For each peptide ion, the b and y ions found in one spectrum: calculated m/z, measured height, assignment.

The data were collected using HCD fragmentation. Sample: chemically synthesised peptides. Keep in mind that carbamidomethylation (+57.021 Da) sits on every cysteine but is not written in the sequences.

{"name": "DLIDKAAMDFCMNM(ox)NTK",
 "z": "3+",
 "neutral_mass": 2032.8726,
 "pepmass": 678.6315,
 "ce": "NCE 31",
 "masses": [1449.563, 1378.526, 1307.489, 1280.565, 1176.448, 1120.534, 1061.421, 973.466, 914.353, 903.388, 858.439, 846.846, 789.333, 754.322, 727.398, 656.361, 623.282, 531.214, 509.239, 457.680, 457.229, 377.665, 362.203, 342.202, 248.160, 229.118, 147.113],
 "heights": [26, 29, 39, 35, 109, 163, 178, 658, 619, 225, 173, 203, 98, 999, 319, 166, 803, 46, 204, 231, 39, 92, 173, 120, 132, 717, 178],
 "ion": ["y12", "y11", "y10", "b11", "y9", "b10", "y8", "b9", "y7", "y15++", "b8", "y14++", "y13++", "y6", "b7", "b6", "y5", "y8++", "y4", "y7++", "b4", "y6++", "y3", "b3", "y2", "b2", "y1"]}

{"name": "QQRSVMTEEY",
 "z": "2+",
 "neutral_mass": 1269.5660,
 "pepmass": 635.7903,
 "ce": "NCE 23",
 "masses": [1089.499, 1014.456, 960.457, 831.414, 730.366, 672.255, 599.326, 545.253, 541.214, 480.732, 440.166, 416.211, 365.687, 311.124, 257.124, 182.081],
 "heights": [396, 69, 821, 306, 393, 136, 185, 999, 157, 355, 103, 81, 52, 332, 40, 486],
 "ion": ["b9", "y8", "b8", "b7", "b6", "y5", "b5", "b9++", "y4", "b8++", "y3", "b7++", "b6++", "y2", "b2", "y1"]}

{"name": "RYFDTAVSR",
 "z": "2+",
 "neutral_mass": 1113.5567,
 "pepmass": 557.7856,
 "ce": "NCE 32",
 "masses": [958.463, 940.452, 853.420, 795.400, 754.352, 683.315, 648.331, 582.267, 533.304, 467.240, 432.257, 320.172, 262.151, 175.119],
 "heights": [439, 229, 280, 272, 316, 102, 117, 936, 999, 41, 50, 38, 59, 472],
 "ion": ["y8", "b8", "b7", "y7", "b6", "b5", "y6", "b4", "y5", "b3", "y4", "b2", "y2", "y1"]}

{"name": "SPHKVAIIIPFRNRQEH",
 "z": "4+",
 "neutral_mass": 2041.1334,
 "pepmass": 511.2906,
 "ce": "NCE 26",
 "masses": [861.002, 846.520, 796.955, 747.420, 733.436, 711.902, 655.360, 652.374, 629.695, 620.352, 620.023, 598.818, 574.337, 542.276, 498.616, 493.749, 480.305, 474.937, 450.246, 437.242, 423.763, 399.548, 367.221, 361.853, 322.151, 310.679, 275.161, 185.092, 156.077],
 "heights": [9, 51, 25, 53, 63, 84, 443, 27, 21, 246, 196, 375, 57, 999, 5, 14, 65, 26, 8, 42, 151, 38, 156, 48, 12, 39, 10, 66, 71],
 "ion": ["y14++", "b8", "y13++", "y12++", "b7", "y11++", "y10++", "y16+++", "b16+++", "b6", "y15+++", "y9++", "y14+++", "y8++", "y12+++", "y7++", "b9++", "y11+++", "b4", "y10+++", "b8++", "y9+++", "b7++", "y8+++", "b3", "b6++", "b5++", "b2", "y1"]}